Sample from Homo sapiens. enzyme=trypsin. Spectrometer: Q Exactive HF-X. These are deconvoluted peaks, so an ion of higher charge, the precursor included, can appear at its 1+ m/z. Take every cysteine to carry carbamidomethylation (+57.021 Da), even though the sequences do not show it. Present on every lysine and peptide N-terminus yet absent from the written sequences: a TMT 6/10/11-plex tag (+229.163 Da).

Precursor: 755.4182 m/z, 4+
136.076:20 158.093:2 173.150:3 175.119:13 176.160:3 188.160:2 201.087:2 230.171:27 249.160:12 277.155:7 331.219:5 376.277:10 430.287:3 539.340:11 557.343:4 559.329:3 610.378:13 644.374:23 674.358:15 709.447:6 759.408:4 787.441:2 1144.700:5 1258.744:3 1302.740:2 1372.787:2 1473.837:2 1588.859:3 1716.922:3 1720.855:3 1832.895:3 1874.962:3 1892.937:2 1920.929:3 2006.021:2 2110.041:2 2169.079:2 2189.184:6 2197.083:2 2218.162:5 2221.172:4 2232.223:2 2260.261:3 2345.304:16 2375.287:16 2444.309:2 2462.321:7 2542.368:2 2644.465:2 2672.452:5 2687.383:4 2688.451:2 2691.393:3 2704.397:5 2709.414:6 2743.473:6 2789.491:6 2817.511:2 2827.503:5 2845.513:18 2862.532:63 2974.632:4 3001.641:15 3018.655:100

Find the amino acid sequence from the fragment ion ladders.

The neutral mass of the precursor (m/z 755.4182, 4+) is 3017.644 Da.

y series, reading in from the C-terminus, initial value water plus a proton (19.018):
y1 175.119: +156.101 = R
y 557.343: +382.224 = a gap, left open
y 644.374: +87.031 = S
y 759.408: +115.034 = D
y 1302.740: +543.332 = possibly K(+229.16) + W (order not shown)
y 1874.962: +572.222 = a gap, left open
y 2232.223: +357.261 = K(+229.16)
y 2345.304: +113.081 = L/I
y 2688.451: +343.147 = a gap, left open
Delta (MH+ - last y): 330.20 = T with the terminal +229.16

b ladder as read from the N-terminus, with a proton (1.007) as the base:
b1 331.219: +330.212 = T with the terminal +229.16
b2 430.287: +99.068 = V
b3 559.329: +129.042 = E
b4 674.358: +115.029 = D
b5 787.441: +113.083 = L/I
b6 1144.700: +357.259 = K(+229.16)
b7 1258.744: +114.044 = N
b8 1372.787: +114.043 = N
b10 1588.859: +216.072 = possibly D + T, or E + S (order not shown)
b11 1716.922: +128.063 = Q
b13 2260.261: +543.339 = possibly K(+229.16) + W (order not shown)
b14 2375.287: +115.026 = D
b15 2462.321: +87.034 = S
b17 2672.452: +210.131 = possibly L/I + P (order not shown)
b18 2743.473: +71.021 = A
Remainder from the last b ion to MH+ minus water: 257.17 = possibly R + T (order not shown)

Joining the ladders at b 2743.473 and y 175.119: 101.07 = T

Partial sequence: TVEDLKNN{216.072}Q{543.339}DS{210.131}ATR. Each L may be isoleucine.

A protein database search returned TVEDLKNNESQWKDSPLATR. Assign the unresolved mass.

- ES: calculated 216.075, observed 216.072
- WK(tmt): calculated 543.337, observed 543.339
- PL: calculated 210.137, observed 210.131
Its calculated mass is 3017.639 Da, and the precursor gives 3017.644.

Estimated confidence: 99%
Annotated peaks:
mz,ion
175.119,y1
557.343,y5
644.374,y6
759.408,y7
1302.740,y9
1874.962,y14
2232.223,y15
2345.304,y16
2688.451,y19
331.219,b1
430.287,b2
559.329,b3
674.358,b4
787.441,b5
1144.700,b6
1258.744,b7
1372.787,b8
1588.859,b10
1716.922,b11
2260.261,b13
2375.287,b14
2462.321,b15
2672.452,b17
2743.473,b18
158.093,y1-NH3
2444.309,b15-H2O
2827.503,b19-NH3
2644.465,a17
3018.655,p
230.171,intact tag